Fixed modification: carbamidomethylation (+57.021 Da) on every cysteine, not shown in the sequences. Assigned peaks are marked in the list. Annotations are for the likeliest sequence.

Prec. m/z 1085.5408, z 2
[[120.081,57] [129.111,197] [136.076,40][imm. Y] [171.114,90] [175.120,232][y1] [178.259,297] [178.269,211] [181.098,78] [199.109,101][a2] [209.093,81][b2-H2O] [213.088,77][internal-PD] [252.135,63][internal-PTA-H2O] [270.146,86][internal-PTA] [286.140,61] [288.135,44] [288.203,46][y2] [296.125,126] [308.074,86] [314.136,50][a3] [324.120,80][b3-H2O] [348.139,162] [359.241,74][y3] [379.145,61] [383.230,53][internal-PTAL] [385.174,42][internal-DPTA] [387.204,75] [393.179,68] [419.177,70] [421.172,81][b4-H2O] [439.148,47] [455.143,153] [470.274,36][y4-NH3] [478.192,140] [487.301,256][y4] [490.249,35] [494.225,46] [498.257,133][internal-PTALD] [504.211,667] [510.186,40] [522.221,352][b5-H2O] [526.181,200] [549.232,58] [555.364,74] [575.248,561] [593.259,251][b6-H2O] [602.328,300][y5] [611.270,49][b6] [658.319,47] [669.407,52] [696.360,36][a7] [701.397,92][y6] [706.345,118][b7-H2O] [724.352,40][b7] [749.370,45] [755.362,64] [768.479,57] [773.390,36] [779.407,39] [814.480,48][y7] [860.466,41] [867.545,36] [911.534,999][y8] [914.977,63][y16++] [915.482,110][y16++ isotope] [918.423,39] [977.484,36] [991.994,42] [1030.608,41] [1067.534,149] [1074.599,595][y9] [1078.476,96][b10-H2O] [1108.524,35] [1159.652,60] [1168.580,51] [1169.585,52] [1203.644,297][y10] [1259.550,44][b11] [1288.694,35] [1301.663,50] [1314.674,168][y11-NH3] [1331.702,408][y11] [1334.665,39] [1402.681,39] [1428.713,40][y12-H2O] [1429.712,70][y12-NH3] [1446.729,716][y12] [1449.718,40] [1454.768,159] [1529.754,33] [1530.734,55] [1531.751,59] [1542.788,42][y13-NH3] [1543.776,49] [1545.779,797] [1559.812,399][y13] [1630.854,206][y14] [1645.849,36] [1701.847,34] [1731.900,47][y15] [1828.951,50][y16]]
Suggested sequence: EPDPTALDQEYPLVDQALR
Probability correct: 99%
Modified residues: none | Theoretical neutral mass: 2169.0590 Da | Cleavages seen: 16 of 18 | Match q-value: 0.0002

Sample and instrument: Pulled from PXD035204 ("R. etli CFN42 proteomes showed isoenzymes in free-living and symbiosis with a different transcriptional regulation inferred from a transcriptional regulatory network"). The sample was taken from Rhizobium etli CFN 42. Conditions of this sample: strain: CFN42; material: bacteroids from root nodules; setting: symbiosis with Phaseolus vulgaris; time: 18 days post-inoculation. The protein sample was treated with trypsin for digestion. MS instrument: LTQ | fragmentation: HCD.